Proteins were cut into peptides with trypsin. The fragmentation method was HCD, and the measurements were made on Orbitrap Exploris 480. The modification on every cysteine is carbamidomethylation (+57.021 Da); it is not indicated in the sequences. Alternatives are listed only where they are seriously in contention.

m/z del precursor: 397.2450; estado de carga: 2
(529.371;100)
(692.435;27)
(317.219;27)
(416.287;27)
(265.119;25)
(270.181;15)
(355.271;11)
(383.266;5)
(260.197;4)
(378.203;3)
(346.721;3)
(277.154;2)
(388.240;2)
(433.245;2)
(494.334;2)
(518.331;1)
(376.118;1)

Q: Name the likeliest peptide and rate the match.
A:
* TYLVGIK | firm

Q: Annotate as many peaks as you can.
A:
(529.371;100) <y5>
(692.435;27) <y6>
(317.219;27) <y3>
(416.287;27) <y4>
(265.119;25) <b2>
(270.181;15) <internal LVG>
(355.271;11) <unassigned>
(383.266;5) <internal LVGI>
(260.197;4) <y2>
(378.203;3) <b3>
(346.721;3) <y6²⁺>
(277.154;2) <internal YL>
(388.240;2) <p-H2O²⁺>
(433.245;2) <internal YLVG>
(494.334;2) <unassigned>
(518.331;1) <unassigned>
(376.118;1) <unassigned>

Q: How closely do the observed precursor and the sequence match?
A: Since the calculated m/z is 397.2445, the error works out to +1.1 ppm.

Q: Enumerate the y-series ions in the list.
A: y2, y3, y4, y5 and y6.